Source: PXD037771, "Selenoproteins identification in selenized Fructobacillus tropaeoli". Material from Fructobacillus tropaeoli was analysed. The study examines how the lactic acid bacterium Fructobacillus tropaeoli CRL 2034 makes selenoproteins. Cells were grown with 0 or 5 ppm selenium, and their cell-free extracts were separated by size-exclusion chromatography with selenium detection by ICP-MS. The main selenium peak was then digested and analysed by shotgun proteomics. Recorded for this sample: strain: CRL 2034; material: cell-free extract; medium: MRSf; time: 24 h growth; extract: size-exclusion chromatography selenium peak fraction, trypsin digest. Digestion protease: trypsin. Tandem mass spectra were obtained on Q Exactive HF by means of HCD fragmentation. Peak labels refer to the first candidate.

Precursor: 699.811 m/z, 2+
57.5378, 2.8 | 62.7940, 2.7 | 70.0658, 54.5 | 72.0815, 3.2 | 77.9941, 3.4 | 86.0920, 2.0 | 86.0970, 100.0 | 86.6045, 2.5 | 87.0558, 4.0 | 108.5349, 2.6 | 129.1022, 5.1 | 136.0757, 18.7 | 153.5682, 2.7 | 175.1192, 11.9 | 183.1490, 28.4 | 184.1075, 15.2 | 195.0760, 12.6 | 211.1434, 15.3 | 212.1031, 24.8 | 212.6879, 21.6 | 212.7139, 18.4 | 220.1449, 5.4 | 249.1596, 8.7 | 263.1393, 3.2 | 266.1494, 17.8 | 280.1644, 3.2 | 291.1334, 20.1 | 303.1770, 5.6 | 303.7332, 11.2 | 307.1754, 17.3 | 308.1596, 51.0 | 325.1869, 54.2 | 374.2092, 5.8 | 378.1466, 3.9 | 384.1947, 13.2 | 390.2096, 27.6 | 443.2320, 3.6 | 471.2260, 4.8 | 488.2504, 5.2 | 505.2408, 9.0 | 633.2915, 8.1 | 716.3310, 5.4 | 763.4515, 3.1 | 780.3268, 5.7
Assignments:
y1 175.1192
y3 303.1770
y4 390.2096
y5 505.2408
y6 633.2915
y7 780.3268
b2 212.1031
b3 325.1869
b4 488.2504
y7-CH4SO 716.3310
b2-NH3 195.0760
b3-H2O 307.1754
b3-NH3 308.1596
b4-NH3 471.2260
a1 87.0558
a2 184.1075
int PI-CO 183.1490
int PI 211.1434
int PIY 374.2092
P immonium 70.0658
L/I immonium 86.0970
Y immonium 136.0757
Best candidate: NPIYMM[Oxidation]QDSGAR
Assignment confidence: secure
Mods: oxidation on M6 | Molecular formula: C57H91N17O20S2 | Bonds covered: 9 of 11 | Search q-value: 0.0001 | Neutral mass: 1397.607 Da